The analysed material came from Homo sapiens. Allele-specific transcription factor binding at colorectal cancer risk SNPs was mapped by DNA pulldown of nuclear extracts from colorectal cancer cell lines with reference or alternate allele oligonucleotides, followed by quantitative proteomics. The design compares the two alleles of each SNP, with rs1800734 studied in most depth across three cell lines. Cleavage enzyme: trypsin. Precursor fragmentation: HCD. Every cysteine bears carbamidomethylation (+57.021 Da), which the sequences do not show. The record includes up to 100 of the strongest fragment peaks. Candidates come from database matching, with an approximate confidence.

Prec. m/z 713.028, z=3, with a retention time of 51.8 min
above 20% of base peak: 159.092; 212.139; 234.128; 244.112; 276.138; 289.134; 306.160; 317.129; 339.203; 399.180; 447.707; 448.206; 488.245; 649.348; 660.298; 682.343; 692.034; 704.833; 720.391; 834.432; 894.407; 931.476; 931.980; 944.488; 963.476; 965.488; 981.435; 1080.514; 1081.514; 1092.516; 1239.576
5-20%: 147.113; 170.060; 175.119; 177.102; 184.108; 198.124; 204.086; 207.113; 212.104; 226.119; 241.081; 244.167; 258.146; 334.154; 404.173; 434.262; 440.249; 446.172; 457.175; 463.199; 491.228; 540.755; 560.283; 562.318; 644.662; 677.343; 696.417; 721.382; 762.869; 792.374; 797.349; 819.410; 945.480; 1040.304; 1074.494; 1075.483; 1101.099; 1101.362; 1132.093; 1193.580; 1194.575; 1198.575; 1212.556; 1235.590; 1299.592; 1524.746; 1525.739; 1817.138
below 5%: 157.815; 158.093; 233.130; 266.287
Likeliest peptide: KM(ox)PQLTASAIVSPHGDESPR
Est. probability: 90%
Other possibilities: nothing close
Theoretical neutral mass: 2136.0634 Da; Share of listed intensity explained: 32%; Cleavages seen: 9 of 19; Protein: TAF6-like RNA polymerase II p300/CBP-associated factor-associated factor 65 kDa subunit 6L (TAF6L, Q9Y6J9); Species: Homo sapiens; Order not shown by the fragments: K1-M2, P3-A9, G15-D16, E17-P19
What each peak is: y1-NH3 = 158.093 | y1 = 175.119 | b2-CH4SO = 212.139 | b2 = 276.138 | internal PQL = 339.203 | y7++ = 399.180 | internal PQLT = 440.249 | y8++ = 447.707 | y4 = 488.245 | y9++ = 491.228 | y10++ = 540.755 | y6 = 660.298 | y7 = 797.349 | y8 = 894.407 | y18++ = 931.476 | y18++ M+1 = 931.980 | b9 = 944.488 | y9 = 981.435 | y10 = 1080.514 | y10 M+1 = 1081.514 | y11 = 1193.580